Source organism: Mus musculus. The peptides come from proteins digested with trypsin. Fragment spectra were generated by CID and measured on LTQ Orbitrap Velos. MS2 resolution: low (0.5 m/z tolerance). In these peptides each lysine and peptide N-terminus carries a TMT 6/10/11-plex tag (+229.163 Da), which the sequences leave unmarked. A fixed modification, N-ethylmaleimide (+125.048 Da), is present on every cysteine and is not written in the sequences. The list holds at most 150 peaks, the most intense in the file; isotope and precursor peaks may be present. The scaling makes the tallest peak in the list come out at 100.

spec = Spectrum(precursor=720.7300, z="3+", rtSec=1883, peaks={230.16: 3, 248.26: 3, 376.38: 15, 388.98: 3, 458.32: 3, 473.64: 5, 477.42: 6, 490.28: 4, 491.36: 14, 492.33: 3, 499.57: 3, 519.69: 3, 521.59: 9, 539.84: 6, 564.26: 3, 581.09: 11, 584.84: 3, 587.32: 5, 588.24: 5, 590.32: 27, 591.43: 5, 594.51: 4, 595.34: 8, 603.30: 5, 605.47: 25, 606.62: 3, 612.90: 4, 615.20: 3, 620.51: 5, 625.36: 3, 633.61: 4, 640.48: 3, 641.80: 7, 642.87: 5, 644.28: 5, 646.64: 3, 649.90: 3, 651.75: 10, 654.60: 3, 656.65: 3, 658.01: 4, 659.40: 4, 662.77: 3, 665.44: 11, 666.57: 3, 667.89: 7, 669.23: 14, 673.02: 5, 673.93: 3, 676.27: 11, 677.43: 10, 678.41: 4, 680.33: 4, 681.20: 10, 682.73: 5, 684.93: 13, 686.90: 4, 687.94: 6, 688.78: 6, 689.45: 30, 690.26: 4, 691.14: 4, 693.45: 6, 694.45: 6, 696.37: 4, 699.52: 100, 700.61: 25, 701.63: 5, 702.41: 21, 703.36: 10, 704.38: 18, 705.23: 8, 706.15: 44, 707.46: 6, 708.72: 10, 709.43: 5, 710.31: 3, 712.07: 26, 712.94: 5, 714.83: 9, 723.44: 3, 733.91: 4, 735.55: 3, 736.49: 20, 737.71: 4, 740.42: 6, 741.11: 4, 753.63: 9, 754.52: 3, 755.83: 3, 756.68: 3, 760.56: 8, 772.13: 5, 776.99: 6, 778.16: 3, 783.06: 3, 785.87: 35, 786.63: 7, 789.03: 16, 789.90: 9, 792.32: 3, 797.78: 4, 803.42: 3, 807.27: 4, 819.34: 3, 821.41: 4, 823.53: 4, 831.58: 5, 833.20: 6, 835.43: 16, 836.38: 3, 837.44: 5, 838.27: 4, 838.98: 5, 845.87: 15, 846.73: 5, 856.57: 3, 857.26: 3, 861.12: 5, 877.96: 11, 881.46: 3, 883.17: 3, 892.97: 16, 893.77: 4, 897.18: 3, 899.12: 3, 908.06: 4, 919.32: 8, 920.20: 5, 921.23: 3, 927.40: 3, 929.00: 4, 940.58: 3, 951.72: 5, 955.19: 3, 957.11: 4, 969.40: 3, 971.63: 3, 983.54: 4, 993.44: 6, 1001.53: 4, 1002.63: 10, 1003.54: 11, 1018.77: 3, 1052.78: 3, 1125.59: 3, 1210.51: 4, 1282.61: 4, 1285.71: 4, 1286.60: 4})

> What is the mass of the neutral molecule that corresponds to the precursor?
With 1.00728 as the proton mass, (m/z − 1.00728) × 3 = 2159.168 Da.

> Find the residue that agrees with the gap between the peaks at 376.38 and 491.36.
The observed gap, 114.98, agrees with the residue mass of aspartate (D), 115.03.

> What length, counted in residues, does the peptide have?
16 residues.

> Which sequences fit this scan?
RAAQLCGAGM[Oxidation]AAVVDK
Conf.: 99%

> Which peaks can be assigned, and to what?
785.87 b13++; 689.45 y4+; 590.32 y3+; 736.49 b12++; 835.43 b14++; 892.97 b15++; 376.38 y1+; 491.36 y2+; 665.44 b10++; 714.83 precursor-H2O+++; 760.56 y5+; 831.58 y6+; 591.43 y3+ isotope; 690.26 y4+ isotope; 1125.59 b8+; 492.33 y2+ isotope

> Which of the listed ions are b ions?
b8, b10, b12, b13, b14 and b15.

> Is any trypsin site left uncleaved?
1, located after R1.

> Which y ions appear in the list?
y1, y2, y3, y4, y5 and y6.